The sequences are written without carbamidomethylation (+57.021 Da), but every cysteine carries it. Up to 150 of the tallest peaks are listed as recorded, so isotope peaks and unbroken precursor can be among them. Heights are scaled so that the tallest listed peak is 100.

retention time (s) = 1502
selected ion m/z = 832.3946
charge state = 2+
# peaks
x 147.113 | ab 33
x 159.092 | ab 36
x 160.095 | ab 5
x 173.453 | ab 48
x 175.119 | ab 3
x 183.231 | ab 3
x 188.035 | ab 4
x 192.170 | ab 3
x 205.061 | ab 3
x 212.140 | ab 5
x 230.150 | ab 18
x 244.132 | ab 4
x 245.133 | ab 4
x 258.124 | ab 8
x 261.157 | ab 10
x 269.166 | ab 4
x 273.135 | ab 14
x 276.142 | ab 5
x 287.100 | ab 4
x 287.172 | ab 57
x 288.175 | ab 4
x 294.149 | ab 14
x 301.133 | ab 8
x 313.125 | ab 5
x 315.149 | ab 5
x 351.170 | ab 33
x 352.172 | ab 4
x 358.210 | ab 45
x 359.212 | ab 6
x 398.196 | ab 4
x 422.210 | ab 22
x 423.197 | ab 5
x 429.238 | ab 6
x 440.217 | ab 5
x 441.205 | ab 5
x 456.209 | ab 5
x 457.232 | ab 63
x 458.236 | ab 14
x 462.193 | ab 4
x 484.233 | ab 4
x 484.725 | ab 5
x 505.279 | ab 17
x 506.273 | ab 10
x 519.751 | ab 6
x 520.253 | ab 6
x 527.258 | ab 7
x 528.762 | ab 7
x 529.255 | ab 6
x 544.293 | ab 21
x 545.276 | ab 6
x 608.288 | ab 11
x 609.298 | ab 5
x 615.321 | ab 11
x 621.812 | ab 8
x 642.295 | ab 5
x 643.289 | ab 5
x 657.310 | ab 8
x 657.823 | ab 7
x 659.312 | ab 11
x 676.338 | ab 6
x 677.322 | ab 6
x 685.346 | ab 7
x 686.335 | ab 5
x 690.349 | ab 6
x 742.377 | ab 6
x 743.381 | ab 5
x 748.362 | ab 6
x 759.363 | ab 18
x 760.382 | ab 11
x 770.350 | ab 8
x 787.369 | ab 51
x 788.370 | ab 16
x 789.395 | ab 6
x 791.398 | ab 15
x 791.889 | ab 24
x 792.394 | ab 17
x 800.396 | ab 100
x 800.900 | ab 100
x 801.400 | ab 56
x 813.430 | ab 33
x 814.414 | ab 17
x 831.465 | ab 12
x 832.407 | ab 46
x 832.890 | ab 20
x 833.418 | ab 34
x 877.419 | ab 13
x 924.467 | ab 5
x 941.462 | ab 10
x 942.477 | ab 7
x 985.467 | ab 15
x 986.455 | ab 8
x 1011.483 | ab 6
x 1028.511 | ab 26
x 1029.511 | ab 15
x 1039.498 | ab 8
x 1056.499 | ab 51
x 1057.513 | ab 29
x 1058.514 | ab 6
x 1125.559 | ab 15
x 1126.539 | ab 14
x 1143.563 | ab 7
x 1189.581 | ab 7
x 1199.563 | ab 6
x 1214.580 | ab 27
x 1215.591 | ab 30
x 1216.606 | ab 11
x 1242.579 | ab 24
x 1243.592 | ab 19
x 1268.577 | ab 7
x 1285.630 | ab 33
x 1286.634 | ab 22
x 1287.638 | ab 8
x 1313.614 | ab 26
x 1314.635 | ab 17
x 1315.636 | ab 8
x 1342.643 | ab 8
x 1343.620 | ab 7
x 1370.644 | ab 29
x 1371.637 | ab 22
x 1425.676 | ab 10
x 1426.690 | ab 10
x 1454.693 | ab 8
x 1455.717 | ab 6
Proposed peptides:
- NWRW[+15.9949]QPTAWAGM[+15.9949]K: strong, 90%
Matched intensity: 64%
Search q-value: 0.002
Species: Fusobacterium nucleatum
Order not shown by the fragments: N1-W2, P6-T7
Fragment matches: 147.113 y1, 159.092 Imm-W, 160.095 Imm-W iso1, 230.150 y2-CH4SO, 273.135 a2, 287.172 y3-CH4SO, 288.175 y3-CH4SO iso1, 294.149 y2, 301.133 b2, 315.149 int WAG, 351.170 y3, 352.172 y3 iso1, 358.210 y4-CH4SO, 359.212 y4-CH4SO iso1, 422.210 y4, 429.238 a3, 457.232 b3, 458.236 b3 iso1, 484.233 b7-H2O++, 484.725 b7-NH3++, 519.751 b8-H2O++, 520.253 b8-H2O++ iso1, 528.762 b8++, 544.293 y5-CH4SO, 608.288 y5, 657.310 b10++, 659.312 b4, 677.322 b11-NH3++, 770.350 b5-NH3, 787.369 b5, 788.370 b5 iso1, 800.396 prec-CH4SO++, 800.900 prec-CH4SO++ iso1, 801.400 prec-CH4SO++ iso2, 813.430 y8-CH4SO, 877.419 y8, 985.467 b7, 1028.511 a8, 1029.511 a8 iso1, 1056.499 b8, 1143.563 y10-CH4SO, 1214.580 a9, 1215.591 a9 iso1, 1242.579 b9, 1243.592 b9 iso1, 1285.630 a10, 1286.634 a10 iso1, 1287.638 a10 iso2, 1313.614 b10, 1342.643 a11, 1370.644 b11, 1371.637 b11 iso1

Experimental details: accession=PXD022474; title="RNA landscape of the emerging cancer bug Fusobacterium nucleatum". The sample was sourced from Fusobacterium nucleatum subsp. nucleatum ATCC 23726. Proteins alkylated, acetone precipitated and trypsin digested; peptides desalted and analysed by nano LC-MS/MS on an Orbitrap Fusion with PicoView ion source. Experimental condition: strain: ATCC 23726. Protease: trypsin. Fragmentation was carried out by HCD, with Orbitrap Fusion as the instrument.